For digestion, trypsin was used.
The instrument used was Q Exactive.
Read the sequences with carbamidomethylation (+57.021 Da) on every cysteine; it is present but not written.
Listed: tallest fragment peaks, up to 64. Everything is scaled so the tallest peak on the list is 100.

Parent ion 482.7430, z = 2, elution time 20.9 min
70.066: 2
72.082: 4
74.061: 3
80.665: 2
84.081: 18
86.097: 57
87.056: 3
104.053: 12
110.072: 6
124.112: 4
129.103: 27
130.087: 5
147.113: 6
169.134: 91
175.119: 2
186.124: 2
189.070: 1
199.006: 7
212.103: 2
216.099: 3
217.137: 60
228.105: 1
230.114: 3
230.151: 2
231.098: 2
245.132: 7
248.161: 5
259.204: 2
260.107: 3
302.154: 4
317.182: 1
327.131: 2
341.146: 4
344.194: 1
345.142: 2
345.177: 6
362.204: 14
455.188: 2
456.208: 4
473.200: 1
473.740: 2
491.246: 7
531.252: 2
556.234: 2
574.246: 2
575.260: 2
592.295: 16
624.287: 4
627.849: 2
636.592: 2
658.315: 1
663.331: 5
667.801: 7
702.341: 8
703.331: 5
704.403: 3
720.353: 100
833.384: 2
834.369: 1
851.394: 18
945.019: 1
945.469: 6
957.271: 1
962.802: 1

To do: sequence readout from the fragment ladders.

A precursor at m/z 482.7430 with charge 2+ means a neutral mass of 963.471 Da.

y series, C-terminal end first, starting from the mass of water plus a proton (19.018):
y1 147.113: +128.095 = K
y2 248.161: +101.048 = T
y3 362.204: +114.043 = N
y4 491.246: +129.042 = E
y5 592.295: +101.049 = T
y6 663.331: +71.036 = A
y7 720.353: +57.022 = G
y8 851.394: +131.041 = M
From the last y ion up to MH+: 113.08 = L/I

Beginning at a proton (1.007), read the b ions from the N-terminus:
b2 245.132: +244.125 = a gap that may be F + P, or L/I + M (this step gives no order)
b3 302.154: +57.022 = G

Assigned peptide LMGATENTK, theoretical mass 963.470 Da. The masses do not tell L from I, so that choice is not read from the ladders.

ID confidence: secure
Interpreted peaks: [(147.113, "y1 +K"), (248.161, "y2 +T"), (362.204, "y3 +N"), (491.246, "y4 +E"), (592.295, "y5 +T"), (663.331, "y6 +A"), (720.353, "y7 +G"), (851.394, "y8 +M"), (245.132, "b2 +LM"), (302.154, "b3 +G"), (129.103, "y1-H2O"), (130.087, "y1-NH3"), (230.151, "y2-H2O"), (344.194, "y3-H2O"), (345.177, "y3-NH3"), (702.341, "y7-H2O"), (703.331, "y7-NH3"), (833.384, "y8-H2O"), (834.369, "y8-NH3"), (217.137, "a2"), (473.740, "parent-H2O(2+)"), (189.070, "int. MG"), (212.103, "int. GAT-H2O"), (216.099, "int. NT"), (230.114, "int. GAT"), (231.098, "int. TE"), (260.107, "int. MGA"), (327.131, "int. TEN-H2O"), (345.142, "int. TEN"), (74.061, "Imm-T"), (84.081, "Imm-K-NH3"), (86.097, "Imm-L/I"), (87.056, "Imm-N"), (104.053, "Imm-M")]